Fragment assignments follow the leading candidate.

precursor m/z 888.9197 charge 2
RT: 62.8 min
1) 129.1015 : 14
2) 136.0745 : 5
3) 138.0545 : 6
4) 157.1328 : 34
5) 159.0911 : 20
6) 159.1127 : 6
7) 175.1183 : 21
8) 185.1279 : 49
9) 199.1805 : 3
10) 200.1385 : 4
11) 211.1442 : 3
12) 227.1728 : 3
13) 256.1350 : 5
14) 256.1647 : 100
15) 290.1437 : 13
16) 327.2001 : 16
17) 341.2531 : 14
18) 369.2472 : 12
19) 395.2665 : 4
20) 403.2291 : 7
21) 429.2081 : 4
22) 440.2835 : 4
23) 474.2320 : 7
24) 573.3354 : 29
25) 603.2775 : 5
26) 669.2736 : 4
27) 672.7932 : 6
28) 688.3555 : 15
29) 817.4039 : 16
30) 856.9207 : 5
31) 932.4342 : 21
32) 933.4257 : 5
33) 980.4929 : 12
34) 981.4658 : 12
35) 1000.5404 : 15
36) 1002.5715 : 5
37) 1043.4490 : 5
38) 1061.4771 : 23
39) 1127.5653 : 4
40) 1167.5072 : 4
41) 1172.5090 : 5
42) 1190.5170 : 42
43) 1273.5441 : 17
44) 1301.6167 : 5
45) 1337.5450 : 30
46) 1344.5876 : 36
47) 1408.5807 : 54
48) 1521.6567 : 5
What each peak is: 175.1183 (y1), 290.1437 (y2), 403.2291 (y3), 573.3354 (y5), 688.3555 (y6), 817.4039 (y7), 932.4342 (y8), 1061.4771 (y9), 1190.5170 (y10), 1337.5450 (y11), 669.2736 (y11++), 1408.5807 (y12), 1521.6567 (y13), 185.1279 (b2), 256.1647 (b3), 369.2472 (b4), 440.2835 (b5), 1043.4490 (y9-H2O), 1172.5090 (y10-H2O), 1273.5441 (y11-CH4SO), 1344.5876 (y12-CH4SO), 157.1328 (a2), 341.2531 (a4), 856.9207 (parent-CH4SO++), 199.1805 (internal LI-CO), 227.1728 (internal LI)
Putative peptide: ALAIAM[Oxidation]EEDEDGLIDR
Confidence in the match: high, 99%
Not ruled out: nothing close
Elemental formula: C73H121N19O30S | Calculated monoisotopic mass: 1775.8247 Da | Mass error: +0.1 ppm | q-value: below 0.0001 | Neutral mass: 1775.825 Da | Order taken from the database: A1-L2, G12-L13

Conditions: In terms of species, the sample is from Nasonia vitripennis. Cleaved with trypsin. Which instrument? Q Exactive HF.